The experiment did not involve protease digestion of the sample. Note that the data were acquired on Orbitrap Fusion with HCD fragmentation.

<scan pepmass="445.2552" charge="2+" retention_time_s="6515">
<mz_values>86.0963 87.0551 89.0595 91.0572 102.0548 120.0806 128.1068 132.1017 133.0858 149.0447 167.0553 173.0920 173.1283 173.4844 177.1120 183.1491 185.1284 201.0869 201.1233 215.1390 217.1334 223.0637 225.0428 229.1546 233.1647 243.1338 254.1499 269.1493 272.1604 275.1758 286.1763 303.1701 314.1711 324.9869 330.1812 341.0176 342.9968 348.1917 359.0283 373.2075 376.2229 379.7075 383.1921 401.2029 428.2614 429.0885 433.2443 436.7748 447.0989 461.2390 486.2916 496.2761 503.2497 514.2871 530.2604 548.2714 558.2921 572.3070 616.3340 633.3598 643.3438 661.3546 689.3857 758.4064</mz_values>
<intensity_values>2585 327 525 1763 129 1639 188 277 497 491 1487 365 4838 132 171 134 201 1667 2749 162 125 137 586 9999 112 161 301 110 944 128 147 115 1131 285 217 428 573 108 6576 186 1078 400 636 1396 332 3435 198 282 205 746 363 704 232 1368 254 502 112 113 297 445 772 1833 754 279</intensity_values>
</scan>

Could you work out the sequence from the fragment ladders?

The precursor sits at m/z 445.2552 with charge 2+, so the neutral mass is 888.496 Da.

y series from the C-terminal end, starting value H2O + H+ (19.018):
y1 132.1017: +113.0839 = L/I
y2 229.1546: +97.0529 = P
y3 376.2229: +147.0683 = F
y? 689.3857: +313.1628 = unidentified residues
MH+ minus the last y ion: 200.12 = a gap (could be L/I + S, or T + V, in either order)

From a start of one proton (1.007), the b ions read from the N-terminal end:
b2 201.1233: +200.1160 = a gap (could be L/I + S, or T + V, in either order)
b3 272.1604: +71.0371 = A
b4 401.2029: +129.0425 = E
b5 514.2871: +113.0842 = L/I
b6 661.3546: +147.0675 = F
b7 758.4064: +97.0518 = P
The whole peptide (MH+ - H2O) lies 113.09 above the last b ion, matching L/I

Putting the steps together: <200.1160>AELFPL. This is not a full sequence. Mass does not tell L from I, so L stands for either.

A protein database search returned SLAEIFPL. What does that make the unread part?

200.1160 Da is SL, whose residues add up to 200.116.
The peptide's calculated mass is 888.496 Da.

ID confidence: 99%
Matched peaks: y2 = 229.1546 | a2 = 173.1283 | b2 = 201.1233 | immonium L/I = 86.0963 | b6 = 661.3546 | internal AE = 201.0869 | immonium F = 120.0806 | b4 = 401.2029 | b5 = 514.2871 | internal LAE = 314.1711 | y3 = 376.2229 | b3 = 272.1604 | b6-18 = 643.3438 | y6 = 689.3857 | internal AEIF = 461.2390 | b5-18 = 496.2761 | b4-18 = 383.1921 | a6 = 633.3598 | internal AE-28 = 173.0920 | a5 = 486.2916 | b3-18 = 254.1499 | b7 = 758.4064 | y1 = 132.1017 | internal LA = 185.1284 | a4 = 373.2075 | internal EI-28 = 215.1390 | internal EI = 243.1338 | immonium E = 102.0548